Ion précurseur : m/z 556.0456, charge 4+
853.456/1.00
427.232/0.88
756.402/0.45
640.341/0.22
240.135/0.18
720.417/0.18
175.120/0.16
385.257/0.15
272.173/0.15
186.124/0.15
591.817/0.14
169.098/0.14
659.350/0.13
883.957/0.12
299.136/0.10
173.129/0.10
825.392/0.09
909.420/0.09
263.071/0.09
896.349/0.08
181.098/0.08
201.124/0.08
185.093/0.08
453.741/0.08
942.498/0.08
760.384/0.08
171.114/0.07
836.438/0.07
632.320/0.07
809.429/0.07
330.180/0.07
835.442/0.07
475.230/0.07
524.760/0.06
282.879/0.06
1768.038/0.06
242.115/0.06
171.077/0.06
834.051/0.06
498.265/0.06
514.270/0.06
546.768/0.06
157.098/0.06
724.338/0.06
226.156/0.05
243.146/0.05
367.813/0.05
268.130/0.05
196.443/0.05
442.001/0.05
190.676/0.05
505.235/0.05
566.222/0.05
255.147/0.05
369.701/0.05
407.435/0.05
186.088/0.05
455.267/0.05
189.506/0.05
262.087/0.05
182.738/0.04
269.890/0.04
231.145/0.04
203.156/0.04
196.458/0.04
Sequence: no reliable match
Observed mass: 2220.153 Da

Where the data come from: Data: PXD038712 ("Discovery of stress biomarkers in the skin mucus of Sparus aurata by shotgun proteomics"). The sample was prepared from Sparus aurata. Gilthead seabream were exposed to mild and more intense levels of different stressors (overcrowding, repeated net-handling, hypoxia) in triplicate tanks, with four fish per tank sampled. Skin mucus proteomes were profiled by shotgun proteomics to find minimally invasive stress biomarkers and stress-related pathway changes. Experimental condition: material: skin mucus; treatment: hypoxia. Digestion of the proteins employed trypsin. Source instrument: Q Exactive.